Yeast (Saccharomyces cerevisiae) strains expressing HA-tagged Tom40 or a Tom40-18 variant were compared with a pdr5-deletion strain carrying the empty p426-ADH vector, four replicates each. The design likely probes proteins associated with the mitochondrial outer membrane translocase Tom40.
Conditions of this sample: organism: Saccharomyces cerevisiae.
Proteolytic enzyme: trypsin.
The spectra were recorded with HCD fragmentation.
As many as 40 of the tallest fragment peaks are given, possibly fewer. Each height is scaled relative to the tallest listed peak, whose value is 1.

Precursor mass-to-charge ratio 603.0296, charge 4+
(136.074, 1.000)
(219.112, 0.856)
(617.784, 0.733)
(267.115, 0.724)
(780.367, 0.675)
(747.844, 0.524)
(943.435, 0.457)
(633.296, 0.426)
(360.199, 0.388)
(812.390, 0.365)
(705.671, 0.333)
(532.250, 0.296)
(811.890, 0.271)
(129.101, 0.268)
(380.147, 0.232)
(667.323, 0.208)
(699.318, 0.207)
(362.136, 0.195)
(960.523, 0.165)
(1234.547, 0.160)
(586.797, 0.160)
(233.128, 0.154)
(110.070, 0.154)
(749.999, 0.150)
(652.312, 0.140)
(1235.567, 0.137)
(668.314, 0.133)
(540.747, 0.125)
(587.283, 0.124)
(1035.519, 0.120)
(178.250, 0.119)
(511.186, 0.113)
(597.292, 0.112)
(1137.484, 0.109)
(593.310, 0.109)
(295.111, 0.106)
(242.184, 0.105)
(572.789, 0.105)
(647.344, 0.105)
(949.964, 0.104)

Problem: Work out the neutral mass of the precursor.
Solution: Take the m/z, subtract 1.00728, multiply what remains by 4, and you get 2408.089 Da.

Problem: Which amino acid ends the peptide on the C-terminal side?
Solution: R = arginine.

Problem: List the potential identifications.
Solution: YMDTYLKPYPGHYFTGDGAGR
Conf.: almost certain

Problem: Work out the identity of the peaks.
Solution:
immonium H	110.07
immonium Y	136.07
int LK	242.18
a2	267.12
b2	295.11
y4	360.20
int DTY-H2O	362.14
int DTY	380.15
b4	511.19
y6	532.25
y10^2+	540.75
y12^2+	617.78
y7	633.30
y18^3+	667.32
y13^2+	699.32
y19^3+	705.67
y14^2+	747.84
y8	780.37
y15^2+	811.89
y15^2+ isotope	812.39
y9	943.44
y17^2+	949.96

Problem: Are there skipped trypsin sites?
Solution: No missed cleavages.

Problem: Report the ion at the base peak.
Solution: That's immonium Y at m/z 136.074, in other words the immonium ion of tyrosine.

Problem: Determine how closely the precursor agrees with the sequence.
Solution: The theoretical value, m/z 603.0297, yields a relative error of -0.1 ppm.